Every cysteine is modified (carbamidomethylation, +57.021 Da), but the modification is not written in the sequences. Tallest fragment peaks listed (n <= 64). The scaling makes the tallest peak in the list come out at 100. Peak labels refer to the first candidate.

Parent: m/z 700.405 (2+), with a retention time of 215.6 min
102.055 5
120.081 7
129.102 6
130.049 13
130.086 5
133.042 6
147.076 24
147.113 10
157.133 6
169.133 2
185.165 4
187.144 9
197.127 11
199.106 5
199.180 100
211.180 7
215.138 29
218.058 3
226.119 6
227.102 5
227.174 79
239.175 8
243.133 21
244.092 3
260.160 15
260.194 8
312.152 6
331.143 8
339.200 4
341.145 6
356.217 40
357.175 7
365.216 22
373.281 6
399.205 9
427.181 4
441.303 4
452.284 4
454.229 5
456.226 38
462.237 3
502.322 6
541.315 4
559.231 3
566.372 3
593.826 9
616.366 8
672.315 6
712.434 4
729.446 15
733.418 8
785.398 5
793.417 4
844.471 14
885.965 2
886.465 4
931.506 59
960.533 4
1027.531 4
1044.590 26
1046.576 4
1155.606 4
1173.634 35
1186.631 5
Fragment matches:
| m/z | ion |
|---|---|
| 147.113 | y(1) +K |
| 260.194 | y(2) +L |
| 373.281 | y(3) +L |
| 502.322 | y(4) +E |
| 616.366 | y(5) +N |
| 729.446 | y(6) +L |
| 844.471 | y(7) +D |
| 931.506 | y(8) +S |
| 1044.590 | y(9) +I |
| 1173.634 | y(10) +E |
| 227.174 | b(2) +LL |
| 356.217 | b(3) +E |
| 1027.531 | b(9) |
| 129.102 | y(1)-H2O |
| 130.086 | y(1)-NH3 |
| 199.180 | a(2) |
| 215.138 | internal-LE-CO |
| 243.133 | internal-LE |
| 244.092 | internal-NE |
| 357.175 | internal-LNE |
| 102.055 | imm. E |
Interpretation: LLEISDLNELLK (0.99)
Mods: none
Formula: C63H110N14O21
Calculated monoisotopic mass: 1398.7970 Da
Matched intensity: 61%
Protein: Large ribosomal subunit protein bL12m (MRPL12, P52815)
Protein positions: 76-87
Protein's organism: Homo sapiens

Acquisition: Source species: Homo sapiens. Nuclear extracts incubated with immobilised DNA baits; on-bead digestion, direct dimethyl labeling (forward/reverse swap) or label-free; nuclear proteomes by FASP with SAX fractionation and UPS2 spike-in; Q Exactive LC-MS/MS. Experimental condition: strain: K562; treatment: none (nuclear proteome); extract: nuclear extract, FASP digest; method: label-free, UPS2 spike-in. Spectra were acquired by HCD fragmentation.